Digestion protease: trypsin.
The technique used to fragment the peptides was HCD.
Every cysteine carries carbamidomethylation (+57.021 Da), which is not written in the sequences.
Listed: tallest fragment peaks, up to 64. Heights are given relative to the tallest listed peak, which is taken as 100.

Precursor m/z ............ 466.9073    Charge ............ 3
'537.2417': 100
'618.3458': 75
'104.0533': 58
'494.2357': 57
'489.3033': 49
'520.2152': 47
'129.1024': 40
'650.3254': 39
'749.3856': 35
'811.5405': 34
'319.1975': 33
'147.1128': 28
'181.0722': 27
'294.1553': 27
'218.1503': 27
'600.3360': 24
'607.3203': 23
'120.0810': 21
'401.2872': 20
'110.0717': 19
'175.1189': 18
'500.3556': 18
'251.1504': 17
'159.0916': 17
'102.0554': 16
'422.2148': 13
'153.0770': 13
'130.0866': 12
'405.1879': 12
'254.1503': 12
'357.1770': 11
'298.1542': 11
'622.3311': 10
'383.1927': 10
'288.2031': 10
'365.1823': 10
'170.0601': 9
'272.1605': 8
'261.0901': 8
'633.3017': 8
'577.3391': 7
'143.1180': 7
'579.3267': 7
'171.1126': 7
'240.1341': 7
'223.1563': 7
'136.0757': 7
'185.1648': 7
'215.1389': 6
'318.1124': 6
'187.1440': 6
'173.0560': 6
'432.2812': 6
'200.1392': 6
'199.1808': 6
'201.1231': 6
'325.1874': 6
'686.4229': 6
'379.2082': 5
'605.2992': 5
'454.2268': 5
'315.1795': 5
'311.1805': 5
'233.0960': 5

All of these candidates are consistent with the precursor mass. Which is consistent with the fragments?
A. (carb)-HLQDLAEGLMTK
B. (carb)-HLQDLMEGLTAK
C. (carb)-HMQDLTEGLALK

Option B.

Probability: 0.99
Fragment annotation:
m/z 147.11: y1 +K
m/z 218.15: y2 +A
m/z 319.20: y3 +T
m/z 432.28: y4 +L
m/z 489.30: y5 +G
m/z 618.35: y6 +E
m/z 749.39: y7 +M
m/z 181.07: b1 +(carb)-H
m/z 294.16: b2 +L
m/z 422.21: b3 +Q
m/z 537.24: b4 +D
m/z 650.33: b5 +L
m/z 129.10: y1-H2O
m/z 130.09: y1-NH3
m/z 200.14: y2-H2O
m/z 201.12: y2-NH3
m/z 600.34: y6-H2O
m/z 405.19: b3-NH3
m/z 520.22: b4-NH3
m/z 633.30: b5-NH3
m/z 153.08: a1
m/z 622.33: a5
m/z 143.12: internal GL-CO
m/z 171.11: internal GL
m/z 187.14: internal LT-CO
m/z 215.14: internal LT
m/z 233.10: internal ME-CO
m/z 254.15: internal GLT-H2O
m/z 261.09: internal ME
m/z 272.16: internal GLT
m/z 318.11: internal MEG
m/z 357.18: internal LQD
m/z 102.06: immonium E
m/z 104.05: immonium M
m/z 110.07: immonium H